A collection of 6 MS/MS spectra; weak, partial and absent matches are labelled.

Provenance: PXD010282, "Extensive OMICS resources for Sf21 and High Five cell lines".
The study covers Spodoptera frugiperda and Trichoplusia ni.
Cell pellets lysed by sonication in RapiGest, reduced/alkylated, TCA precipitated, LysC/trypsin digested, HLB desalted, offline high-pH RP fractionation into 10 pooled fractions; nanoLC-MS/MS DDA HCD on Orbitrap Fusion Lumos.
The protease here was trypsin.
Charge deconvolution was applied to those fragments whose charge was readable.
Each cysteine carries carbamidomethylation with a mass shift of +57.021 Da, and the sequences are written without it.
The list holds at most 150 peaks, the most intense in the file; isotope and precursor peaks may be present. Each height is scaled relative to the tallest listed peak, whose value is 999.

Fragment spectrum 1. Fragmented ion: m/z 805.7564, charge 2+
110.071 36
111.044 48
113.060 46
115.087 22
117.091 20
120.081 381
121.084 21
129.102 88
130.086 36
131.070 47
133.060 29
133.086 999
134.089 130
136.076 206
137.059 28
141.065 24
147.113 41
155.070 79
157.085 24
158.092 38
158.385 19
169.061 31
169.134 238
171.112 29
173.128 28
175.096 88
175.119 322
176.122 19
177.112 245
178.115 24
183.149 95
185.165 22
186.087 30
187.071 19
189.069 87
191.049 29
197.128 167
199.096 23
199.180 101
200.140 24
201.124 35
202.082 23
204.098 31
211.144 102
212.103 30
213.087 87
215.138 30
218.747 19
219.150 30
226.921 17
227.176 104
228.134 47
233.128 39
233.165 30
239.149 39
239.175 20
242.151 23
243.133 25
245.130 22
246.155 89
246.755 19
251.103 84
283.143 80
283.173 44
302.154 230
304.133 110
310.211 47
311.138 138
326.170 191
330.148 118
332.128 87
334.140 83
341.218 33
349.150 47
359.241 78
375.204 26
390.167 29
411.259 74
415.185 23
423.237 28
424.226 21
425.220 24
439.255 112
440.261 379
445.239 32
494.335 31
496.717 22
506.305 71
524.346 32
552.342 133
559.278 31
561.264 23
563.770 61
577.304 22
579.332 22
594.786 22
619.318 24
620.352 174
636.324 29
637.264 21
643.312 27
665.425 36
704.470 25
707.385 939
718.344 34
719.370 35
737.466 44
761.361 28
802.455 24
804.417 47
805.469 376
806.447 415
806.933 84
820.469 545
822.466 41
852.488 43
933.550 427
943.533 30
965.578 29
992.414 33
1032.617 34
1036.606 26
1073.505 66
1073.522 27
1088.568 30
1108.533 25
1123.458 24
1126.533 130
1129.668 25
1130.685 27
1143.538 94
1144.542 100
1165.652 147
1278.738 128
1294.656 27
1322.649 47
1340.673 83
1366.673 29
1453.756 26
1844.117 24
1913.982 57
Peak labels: no ion series assigned
Possible peptides: unassigned

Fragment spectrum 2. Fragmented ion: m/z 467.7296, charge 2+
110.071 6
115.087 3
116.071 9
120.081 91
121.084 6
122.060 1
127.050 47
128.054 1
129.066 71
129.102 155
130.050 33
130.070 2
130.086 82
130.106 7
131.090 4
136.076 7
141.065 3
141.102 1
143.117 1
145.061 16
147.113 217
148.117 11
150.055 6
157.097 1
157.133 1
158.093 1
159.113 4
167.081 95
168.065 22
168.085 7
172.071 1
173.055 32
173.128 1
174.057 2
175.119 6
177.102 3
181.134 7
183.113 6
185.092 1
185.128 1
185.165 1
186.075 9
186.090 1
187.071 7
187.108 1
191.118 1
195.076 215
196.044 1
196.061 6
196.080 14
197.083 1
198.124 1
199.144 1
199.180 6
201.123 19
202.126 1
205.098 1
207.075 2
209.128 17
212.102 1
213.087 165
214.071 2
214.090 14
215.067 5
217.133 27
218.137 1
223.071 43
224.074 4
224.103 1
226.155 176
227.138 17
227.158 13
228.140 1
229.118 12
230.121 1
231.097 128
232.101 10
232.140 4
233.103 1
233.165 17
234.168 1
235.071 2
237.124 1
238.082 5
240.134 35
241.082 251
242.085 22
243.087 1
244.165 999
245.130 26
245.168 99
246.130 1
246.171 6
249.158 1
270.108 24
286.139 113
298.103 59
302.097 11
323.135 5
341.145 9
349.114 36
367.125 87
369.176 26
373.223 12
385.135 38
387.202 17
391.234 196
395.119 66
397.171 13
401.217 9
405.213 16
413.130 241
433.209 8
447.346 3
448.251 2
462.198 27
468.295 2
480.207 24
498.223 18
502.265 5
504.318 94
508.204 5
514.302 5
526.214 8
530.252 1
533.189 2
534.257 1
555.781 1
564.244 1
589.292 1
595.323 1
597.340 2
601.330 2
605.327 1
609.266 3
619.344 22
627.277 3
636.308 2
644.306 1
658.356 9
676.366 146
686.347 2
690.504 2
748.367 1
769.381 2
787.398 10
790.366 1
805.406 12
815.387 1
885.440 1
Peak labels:
- 147.113: y1
- 244.165: y2
- 391.234: y3
- 504.318: y4
- 619.344: y5
- 676.366: y6
- 805.406: y7
- 129.102: y1-H2O
- 130.086: y1-NH3
- 226.155: y2-H2O
- 227.138: y2-NH3
- 373.223: y3-H2O
- 601.330: y5-H2O
- 658.356: y6-H2O
- 787.398: y7-H2O
- 241.082: b2-H2O
- 298.103: b3-H2O
- 413.130: b4-H2O
- 526.214: b5-H2O
- 231.097: a2
- 145.061: int GD-CO
- 173.055: int GD
- 187.071: int EG
- 201.123: int DL-CO
- 217.133: int FP-CO
- 229.118: int DL
- 245.130: int FP
- 286.139: int GDL
- 302.097: int EGD
- 433.209: int GDLF
- 120.081: imm. F
- 121.084: imm. F isotope
- 131.090: y1-NH3 isotope
- 148.117: y1 isotope
- 174.057: int GD isotope
- 202.126: int DL-CO isotope
- 218.137: int FP-CO isotope
- 227.158: y2-H2O isotope
- 228.140: y2-NH3 isotope
- 230.121: int DL isotope
- 232.101: a2 isotope
- 233.103: a2 2nd isotope
- 242.085: b2-H2O isotope
- 243.087: b2-H2O 2nd isotope
- 245.168: y2 isotope
- 246.130: int FP isotope
- 246.171: y2 2nd isotope
Possible peptides:
* EEGDLFPK [99%]
Matched intensity: 71% | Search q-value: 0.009

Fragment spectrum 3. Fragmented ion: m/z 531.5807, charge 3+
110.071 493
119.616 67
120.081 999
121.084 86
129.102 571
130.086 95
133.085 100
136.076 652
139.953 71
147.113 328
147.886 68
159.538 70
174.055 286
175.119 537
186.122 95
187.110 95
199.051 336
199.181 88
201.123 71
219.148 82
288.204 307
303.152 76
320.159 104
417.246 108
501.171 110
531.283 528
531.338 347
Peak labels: no ion series assigned
Possible peptides: unassigned

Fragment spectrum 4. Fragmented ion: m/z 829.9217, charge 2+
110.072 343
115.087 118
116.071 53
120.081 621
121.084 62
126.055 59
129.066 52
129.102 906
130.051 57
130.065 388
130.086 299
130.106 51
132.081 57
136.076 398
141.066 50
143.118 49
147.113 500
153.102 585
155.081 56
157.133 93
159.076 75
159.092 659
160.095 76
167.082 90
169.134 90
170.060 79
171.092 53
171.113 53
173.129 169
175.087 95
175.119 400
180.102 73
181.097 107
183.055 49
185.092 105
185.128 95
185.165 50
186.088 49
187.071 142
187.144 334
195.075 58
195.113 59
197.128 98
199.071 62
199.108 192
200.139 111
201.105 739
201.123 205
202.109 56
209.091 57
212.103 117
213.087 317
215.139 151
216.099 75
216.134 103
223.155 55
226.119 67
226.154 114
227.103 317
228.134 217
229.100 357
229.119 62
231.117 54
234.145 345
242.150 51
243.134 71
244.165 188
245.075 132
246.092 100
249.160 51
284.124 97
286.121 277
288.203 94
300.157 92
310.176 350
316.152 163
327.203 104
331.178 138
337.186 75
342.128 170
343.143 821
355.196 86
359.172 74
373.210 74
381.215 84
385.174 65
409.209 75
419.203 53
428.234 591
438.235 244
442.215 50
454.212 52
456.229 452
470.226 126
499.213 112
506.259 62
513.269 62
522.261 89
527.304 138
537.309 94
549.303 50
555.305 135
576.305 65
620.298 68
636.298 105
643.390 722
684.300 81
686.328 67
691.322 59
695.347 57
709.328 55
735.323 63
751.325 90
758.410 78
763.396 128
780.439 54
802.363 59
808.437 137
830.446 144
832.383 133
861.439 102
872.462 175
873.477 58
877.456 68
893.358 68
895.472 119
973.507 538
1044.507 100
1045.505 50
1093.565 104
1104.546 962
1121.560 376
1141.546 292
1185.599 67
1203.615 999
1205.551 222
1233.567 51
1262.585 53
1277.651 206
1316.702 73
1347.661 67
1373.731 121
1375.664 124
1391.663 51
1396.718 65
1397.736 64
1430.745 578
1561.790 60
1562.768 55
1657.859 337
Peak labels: no ion series assigned
Possible peptides: no confident match

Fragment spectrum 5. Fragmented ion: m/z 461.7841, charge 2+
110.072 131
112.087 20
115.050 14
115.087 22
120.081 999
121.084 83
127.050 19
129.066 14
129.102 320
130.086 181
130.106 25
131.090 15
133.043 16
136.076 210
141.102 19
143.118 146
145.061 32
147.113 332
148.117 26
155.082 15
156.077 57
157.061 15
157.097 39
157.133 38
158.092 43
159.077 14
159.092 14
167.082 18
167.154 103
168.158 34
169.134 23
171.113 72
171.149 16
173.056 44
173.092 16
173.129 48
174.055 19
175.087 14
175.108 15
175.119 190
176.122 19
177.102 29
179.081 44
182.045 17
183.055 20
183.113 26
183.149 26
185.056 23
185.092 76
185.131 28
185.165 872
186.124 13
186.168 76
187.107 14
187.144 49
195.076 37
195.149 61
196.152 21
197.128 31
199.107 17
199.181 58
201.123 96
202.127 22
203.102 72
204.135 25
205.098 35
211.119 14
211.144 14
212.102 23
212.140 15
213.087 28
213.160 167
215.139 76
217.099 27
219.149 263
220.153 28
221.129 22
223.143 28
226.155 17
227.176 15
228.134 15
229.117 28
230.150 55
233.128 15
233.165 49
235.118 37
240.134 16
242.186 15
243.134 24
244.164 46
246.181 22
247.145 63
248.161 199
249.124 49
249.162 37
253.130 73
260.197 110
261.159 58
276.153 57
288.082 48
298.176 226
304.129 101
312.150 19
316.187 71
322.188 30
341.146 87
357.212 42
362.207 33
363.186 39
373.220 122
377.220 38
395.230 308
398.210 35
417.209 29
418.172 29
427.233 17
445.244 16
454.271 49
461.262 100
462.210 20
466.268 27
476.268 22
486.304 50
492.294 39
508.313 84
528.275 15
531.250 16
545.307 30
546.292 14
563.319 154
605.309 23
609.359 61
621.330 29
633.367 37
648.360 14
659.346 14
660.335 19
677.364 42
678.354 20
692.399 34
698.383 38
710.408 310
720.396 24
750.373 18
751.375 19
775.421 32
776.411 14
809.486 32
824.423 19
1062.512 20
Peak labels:
- 147.113: y1
- 248.161: y2
- 395.230: y3
- 508.313: y4
- 609.359: y5
- 710.408: y6
- 213.160: b2
- 129.102: y1-H2O
- 130.086: y1-NH3
- 230.150: y2-H2O
- 377.220: y3-H2O
- 692.399: y6-H2O
- 195.149: b2-H2O
- 185.165: a2
- 173.129: int VT-CO
- 175.108: int TT-CO
- 183.113: int VT-H2O
- 185.092: int TT-H2O
- 187.144: int TI-CO
- 197.128: int TI-H2O
- 201.123: int VT
- 203.102: int TT
- 215.139: int TI
- 221.129: int FT-CO
- 233.165: int IF-CO
- 249.124: int FT
- 261.159: int IF
- 298.176: int TTI-H2O
- 316.187: int TTI
- 362.207: int TIF
- 120.081: imm. F
- 121.084: imm. F isotope
- 130.106: y1-H2O isotope
- 131.090: y1-NH3 isotope
- 148.117: y1 isotope
- 186.168: a2 isotope
- 196.152: b2-H2O isotope
- 202.127: int VT isotope
- 249.162: y2 isotope
Possible peptides:
* LVTTIFTK [99%]
Matched intensity: 55% | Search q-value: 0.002

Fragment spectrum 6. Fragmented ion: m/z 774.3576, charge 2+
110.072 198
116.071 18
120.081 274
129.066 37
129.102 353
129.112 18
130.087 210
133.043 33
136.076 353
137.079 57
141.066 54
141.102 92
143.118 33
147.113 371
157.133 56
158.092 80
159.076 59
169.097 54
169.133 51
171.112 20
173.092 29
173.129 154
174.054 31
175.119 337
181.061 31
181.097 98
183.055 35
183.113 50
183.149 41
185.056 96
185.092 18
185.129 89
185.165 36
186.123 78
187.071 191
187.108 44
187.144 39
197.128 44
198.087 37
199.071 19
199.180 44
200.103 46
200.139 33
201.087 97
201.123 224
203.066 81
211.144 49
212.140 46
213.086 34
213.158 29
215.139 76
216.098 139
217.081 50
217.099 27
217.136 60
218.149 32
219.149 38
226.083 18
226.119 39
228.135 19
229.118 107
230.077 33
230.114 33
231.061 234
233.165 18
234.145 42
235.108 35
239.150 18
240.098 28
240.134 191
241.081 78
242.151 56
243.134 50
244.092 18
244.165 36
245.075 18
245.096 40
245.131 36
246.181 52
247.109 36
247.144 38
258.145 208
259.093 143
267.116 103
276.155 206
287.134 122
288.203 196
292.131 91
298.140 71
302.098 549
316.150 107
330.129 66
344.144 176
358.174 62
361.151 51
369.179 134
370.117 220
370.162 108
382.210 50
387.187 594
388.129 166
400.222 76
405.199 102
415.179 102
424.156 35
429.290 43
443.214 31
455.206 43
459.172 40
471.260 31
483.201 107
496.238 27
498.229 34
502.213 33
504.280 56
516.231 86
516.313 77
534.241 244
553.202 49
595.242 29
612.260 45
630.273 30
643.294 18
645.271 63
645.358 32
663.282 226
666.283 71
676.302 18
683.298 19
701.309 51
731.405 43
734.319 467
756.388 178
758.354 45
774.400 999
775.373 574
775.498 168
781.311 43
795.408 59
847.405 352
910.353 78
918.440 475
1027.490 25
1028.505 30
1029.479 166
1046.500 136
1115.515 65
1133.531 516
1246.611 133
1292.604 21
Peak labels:
- 147.113: y1
- 276.155: y2
- 405.199: y3
- 534.241: y4
- 258.145: b2
- 387.187: b3
- 516.231: b4
- 645.271: b5
- 701.309: b11++
- 129.102: y1-H2O
- 130.087: y1-NH3
- 758.354: y6-NH3
- 240.134: b2-H2O
- 369.179: b3-H2O
- 370.162: b3-NH3
Possible peptides:
* KEEEEQIQEEEK [95%]
Matched intensity: 18% | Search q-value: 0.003